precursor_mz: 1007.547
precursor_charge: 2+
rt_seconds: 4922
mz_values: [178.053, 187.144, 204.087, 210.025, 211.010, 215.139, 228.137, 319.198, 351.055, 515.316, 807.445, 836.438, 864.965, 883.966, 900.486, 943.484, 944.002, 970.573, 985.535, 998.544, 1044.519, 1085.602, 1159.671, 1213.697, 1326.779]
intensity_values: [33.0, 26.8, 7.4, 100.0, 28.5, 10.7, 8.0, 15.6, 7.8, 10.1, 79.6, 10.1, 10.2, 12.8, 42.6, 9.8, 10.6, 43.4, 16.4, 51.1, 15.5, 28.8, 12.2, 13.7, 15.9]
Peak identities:
319.20 → y3
515.32 → y5
970.57 → y9
1085.60 → y10
1213.70 → y11
1326.78 → y12
807.45 → y15(2+)
864.97 → y16(2+)
900.49 → y17(2+)
215.14 → b2
1044.52 → b10
883.97 → b17(2+)
187.14 → a2
998.54 → p-18(2+)
Rank 1: TIADGTEIKDGERLPVATK, 99%
Molecular formula: C86H148N24O31
Share of listed intensity explained: 61%
Bond coverage: 10 of 18
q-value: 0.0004
Source protein: Coatomer subunit beta' (beta'COP, O62621)
Position in protein: 330-348
Protein's organism: Drosophila melanogaster
Measured neutral mass: 2013.079 Da
Order not shown by the fragments: T1-I2, G5-E7, G11-L14, P15-V16, T18-K19

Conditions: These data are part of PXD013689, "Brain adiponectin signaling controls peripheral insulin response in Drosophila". Sample: Drosophila melanogaster. Proteolysis: trypsin. Measurements were performed with Q Exactive as the instrument.